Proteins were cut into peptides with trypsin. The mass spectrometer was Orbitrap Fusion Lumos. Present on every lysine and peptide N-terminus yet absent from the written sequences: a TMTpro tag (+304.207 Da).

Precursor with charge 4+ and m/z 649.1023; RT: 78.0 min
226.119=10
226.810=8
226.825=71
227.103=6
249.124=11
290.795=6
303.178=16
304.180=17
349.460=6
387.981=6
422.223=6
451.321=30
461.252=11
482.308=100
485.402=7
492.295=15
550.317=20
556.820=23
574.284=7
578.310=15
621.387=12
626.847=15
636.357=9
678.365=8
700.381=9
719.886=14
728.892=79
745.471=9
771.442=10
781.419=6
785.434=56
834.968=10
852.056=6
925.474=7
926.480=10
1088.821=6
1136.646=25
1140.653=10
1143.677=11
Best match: MKDEWTGLVEQADPPIR
How sure: 0.90
PTMs: only the fixed ones
Calculated monoisotopic mass: 2592.3867 Da
Share of listed intensity explained: 45%
Bond coverage: 7 of 16
Neutral mass: 2592.380 Da
Order not fixed by the main ion series: M1-D3, W5-T6, E10-D13, P14-R17
Annotated peaks:
482.308: y(4)
728.892: b(7) 2+
785.434: b(8) 2+
556.820: b(4) 2+
492.295: b(3) 2+
719.886: b(7)-H2O 2+
834.968: b(9) 2+
700.381: b(6) 2+
925.474: y(8)